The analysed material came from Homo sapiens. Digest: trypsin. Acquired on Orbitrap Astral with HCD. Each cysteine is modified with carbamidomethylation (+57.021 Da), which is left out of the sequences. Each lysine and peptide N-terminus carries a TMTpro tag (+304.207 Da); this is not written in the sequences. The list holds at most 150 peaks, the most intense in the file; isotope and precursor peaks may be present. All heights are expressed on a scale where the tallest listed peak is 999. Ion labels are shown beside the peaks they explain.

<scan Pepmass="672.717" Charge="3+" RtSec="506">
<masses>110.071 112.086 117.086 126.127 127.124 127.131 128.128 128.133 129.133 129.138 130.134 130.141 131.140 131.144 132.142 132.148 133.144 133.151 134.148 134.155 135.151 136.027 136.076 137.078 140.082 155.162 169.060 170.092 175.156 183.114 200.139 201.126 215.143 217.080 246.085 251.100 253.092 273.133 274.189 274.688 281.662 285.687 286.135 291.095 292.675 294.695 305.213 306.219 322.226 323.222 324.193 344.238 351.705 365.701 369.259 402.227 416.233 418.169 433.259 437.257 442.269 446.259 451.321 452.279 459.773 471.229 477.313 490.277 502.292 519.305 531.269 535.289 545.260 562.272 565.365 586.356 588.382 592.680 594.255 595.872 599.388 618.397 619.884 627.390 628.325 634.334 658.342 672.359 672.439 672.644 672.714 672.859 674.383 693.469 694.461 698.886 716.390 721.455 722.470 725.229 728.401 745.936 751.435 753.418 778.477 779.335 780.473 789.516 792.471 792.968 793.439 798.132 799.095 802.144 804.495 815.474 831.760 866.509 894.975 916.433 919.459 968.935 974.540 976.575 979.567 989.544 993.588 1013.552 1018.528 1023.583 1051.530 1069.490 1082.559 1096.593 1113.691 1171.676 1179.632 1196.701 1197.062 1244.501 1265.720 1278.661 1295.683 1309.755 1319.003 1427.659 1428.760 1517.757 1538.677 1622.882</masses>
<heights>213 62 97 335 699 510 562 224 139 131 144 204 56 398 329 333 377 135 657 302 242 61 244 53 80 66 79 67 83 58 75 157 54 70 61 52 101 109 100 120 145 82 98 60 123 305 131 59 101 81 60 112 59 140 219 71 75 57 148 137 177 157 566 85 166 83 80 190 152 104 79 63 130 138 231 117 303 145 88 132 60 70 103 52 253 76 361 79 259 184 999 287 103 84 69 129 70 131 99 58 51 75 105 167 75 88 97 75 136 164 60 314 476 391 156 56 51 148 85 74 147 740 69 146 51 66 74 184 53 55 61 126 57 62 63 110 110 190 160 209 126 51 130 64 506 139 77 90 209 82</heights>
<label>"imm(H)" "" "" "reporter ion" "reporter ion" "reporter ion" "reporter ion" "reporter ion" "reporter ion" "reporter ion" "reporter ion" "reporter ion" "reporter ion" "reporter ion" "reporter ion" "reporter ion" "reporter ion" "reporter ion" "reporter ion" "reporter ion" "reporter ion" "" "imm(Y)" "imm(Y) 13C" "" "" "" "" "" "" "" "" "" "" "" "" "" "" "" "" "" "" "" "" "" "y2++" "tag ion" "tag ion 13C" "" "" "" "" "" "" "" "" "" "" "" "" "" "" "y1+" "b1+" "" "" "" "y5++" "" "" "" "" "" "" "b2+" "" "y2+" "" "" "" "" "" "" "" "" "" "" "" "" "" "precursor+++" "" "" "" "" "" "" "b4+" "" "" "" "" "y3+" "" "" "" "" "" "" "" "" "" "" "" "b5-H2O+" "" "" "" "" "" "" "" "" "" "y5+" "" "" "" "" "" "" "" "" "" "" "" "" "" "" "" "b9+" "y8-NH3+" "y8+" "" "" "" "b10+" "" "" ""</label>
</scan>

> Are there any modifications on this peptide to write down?
No, none.

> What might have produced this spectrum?
1. FLGVTNTIDYHK, very strong

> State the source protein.
Bifunctional heparan sulfate N-deacetylase/N-sulfotransferase 1 (NDST1, P52848), residues 795 to 806.

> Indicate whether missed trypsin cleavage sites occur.
Count: 0.

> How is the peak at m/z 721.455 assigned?
The ion b4+ accounts for m/z 721.455: the first 4 residues (FLGV), charge 1+.

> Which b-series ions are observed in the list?
b1, b2, b4, b9 and b10.